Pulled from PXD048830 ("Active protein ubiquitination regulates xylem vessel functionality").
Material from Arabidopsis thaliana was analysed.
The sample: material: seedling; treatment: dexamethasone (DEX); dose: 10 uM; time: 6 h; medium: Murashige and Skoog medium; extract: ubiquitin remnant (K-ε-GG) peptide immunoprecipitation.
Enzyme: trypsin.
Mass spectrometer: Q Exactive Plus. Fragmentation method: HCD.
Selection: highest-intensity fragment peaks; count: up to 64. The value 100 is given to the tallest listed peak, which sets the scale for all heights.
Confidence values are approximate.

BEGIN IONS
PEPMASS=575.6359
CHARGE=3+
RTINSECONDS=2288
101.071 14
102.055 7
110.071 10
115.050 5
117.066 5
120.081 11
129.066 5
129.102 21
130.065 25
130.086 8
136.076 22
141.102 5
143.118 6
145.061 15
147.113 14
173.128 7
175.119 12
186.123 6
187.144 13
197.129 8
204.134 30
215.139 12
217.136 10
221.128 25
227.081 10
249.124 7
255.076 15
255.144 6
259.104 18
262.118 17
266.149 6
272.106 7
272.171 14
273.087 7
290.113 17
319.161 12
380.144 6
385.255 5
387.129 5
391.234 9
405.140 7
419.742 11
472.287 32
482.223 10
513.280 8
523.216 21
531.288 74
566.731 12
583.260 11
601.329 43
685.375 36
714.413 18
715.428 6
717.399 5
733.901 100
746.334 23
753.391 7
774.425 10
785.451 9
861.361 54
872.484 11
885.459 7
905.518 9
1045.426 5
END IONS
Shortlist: {"SGNPPASK[+114.0429]SAIESLPR": "99%"}
Error: +0.3 ppm | Bonds covered: 11 of 15 | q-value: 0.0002 | Stretches of unproven order: S1-G2, P5-K8
Labelled peaks:
102.055 → imm. E
117.066 → a2+
145.061 → b2+
175.119 → y1+
255.144 → y2-NH3+
259.104 → b3+
266.149 → int. PPA
272.171 → y2+
385.255 → y3+
472.287 → y4+
601.329 → y5+
685.375 → y12++
714.413 → y6+
733.901 → y13++
785.451 → y7+
872.484 → y8+